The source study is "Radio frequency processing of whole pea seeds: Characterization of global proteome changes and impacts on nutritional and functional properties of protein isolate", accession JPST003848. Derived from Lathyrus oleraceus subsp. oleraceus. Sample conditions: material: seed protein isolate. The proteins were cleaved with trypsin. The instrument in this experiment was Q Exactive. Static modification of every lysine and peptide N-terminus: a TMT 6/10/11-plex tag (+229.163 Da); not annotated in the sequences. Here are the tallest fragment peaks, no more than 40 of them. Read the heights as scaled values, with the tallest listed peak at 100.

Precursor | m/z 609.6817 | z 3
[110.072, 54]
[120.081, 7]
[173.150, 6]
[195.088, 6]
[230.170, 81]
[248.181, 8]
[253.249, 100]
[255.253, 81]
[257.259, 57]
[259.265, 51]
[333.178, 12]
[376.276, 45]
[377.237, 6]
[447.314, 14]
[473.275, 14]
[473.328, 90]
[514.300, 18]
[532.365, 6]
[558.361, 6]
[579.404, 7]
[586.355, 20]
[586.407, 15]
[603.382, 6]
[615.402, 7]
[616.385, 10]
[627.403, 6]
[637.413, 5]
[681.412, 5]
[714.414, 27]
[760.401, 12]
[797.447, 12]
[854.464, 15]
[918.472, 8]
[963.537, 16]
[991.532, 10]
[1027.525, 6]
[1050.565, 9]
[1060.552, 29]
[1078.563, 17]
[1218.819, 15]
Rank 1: WGLQM(ox)GHSVLPK
Certainty: confident, 99%
Runners-up: none in contention
PTMs: oxidation on M5; Precursor mass error: -2.5 ppm; Bonds covered: 7 of 11; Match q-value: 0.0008; Precursor neutral mass: 1826.023 Da; Order not fixed by the main ion series: W1-G2, M5-G6, H7-V9
Peak assignments:
110.07 immonium H
230.17 cleaved tag
376.28 y1
473.28 b2
473.33 y2
558.36 a3
586.36 b3
586.41 y3
714.41 b4
797.45 b5-CH4SO
918.47 b6
991.53 b7-CH4SO
1078.56 b8-CH4SO